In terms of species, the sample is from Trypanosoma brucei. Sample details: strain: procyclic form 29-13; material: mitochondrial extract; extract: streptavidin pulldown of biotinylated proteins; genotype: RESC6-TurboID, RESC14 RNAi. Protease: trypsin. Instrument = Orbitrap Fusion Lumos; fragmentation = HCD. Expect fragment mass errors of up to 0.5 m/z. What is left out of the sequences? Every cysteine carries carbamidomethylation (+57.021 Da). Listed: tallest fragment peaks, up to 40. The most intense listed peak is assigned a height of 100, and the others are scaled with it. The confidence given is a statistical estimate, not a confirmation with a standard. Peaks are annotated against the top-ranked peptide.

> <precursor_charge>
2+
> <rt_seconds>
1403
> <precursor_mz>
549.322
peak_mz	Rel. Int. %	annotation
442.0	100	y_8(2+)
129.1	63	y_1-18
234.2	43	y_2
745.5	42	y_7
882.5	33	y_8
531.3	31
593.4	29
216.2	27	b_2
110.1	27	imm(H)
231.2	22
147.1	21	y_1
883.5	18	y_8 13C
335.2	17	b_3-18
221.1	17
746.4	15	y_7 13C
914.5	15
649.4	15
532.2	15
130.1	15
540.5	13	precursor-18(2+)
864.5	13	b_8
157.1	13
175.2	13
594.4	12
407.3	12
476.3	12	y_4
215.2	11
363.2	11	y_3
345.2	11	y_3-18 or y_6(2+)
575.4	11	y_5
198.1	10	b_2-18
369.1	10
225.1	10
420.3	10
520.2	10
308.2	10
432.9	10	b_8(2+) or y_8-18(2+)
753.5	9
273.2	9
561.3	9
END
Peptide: SKHGIVLESK
How sure: 0.99
Mods: none
Monoisotopic mass: 1096.6241 Da
Intensity explained: 63%
Backbone bonds with an ion: 7 of 9
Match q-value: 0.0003
Taxon: Trypanosoma brucei
Precursor neutral mass: 1096.629 Da
Residues whose order the peaks leave open: S1-K2, G4-I5